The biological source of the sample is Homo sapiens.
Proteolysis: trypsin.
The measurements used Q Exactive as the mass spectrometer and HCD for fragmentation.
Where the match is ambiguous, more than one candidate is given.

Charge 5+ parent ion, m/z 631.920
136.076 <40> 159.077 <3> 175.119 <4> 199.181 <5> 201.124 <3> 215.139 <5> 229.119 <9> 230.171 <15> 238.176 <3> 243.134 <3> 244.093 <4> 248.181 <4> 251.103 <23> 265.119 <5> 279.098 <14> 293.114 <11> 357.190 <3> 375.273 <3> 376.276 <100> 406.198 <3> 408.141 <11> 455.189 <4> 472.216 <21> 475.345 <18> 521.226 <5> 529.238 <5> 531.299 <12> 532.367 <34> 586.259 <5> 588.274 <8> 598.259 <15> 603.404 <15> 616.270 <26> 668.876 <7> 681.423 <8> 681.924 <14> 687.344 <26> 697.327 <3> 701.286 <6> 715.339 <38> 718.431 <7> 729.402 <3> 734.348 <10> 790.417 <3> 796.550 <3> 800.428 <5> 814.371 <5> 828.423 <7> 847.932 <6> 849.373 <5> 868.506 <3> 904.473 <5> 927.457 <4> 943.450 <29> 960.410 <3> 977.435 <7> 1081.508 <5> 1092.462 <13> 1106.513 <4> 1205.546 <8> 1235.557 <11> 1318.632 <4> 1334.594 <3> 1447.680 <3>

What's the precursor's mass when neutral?
The neutral mass is 3154.564 Da, from (m/z − 1.00728) × 5.

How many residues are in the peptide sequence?
A total of 26 residues.

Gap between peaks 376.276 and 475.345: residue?
The two peaks differ by 99.069; this matches valine (V), residue mass 99.068.

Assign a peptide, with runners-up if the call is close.
RAEDGSVIDYELIDQDARDLYDAGVK[TMT6plex]
Conf.: 0.99

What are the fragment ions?
136.076 -> immonium Y; 201.124 -> int(ID-CO); 215.139 -> int(EL-CO); 229.119 -> int(ID); 230.171 -> tag ion; 238.176 -> y2++; 243.134 -> int(EL); 244.093 -> int(DQ); 251.103 -> int(DY-CO); 265.119 -> b5++; 279.098 -> int(DY); 293.114 -> int(YE); 357.190 -> b3; 376.276 -> y1; 406.198 -> b8-NH3++; 408.141 -> int(DYE); 455.189 -> b4-NH3; 472.216 -> b4; 475.345 -> y2; 521.226 -> int(IDYE); 529.238 -> b5; 532.367 -> y3; 588.274 -> a6; 598.259 -> b6-H2O; 603.404 -> y4; 616.270 -> b6; 668.876 -> y10++; 687.344 -> a7; 697.327 -> b7-H2O; 715.339 -> b7; 718.431 -> y5; 790.417 -> y12++; 800.428 -> a8; 828.423 -> b8; 847.932 -> y13++; 904.473 -> y14++; 943.450 -> b9; 1081.508 -> b19++; 1106.513 -> b10; 1235.557 -> b11

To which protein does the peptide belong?
Annexin A2 (ANXA2, P07355), residues 179 to 204.

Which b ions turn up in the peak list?
b3, b4, b5, b6, b7, b8, b9, b10, b11 and b19.

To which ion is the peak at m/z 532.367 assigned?
The ion y3 accounts for m/z 532.367: the last 3 residues (GVK), charge 1+.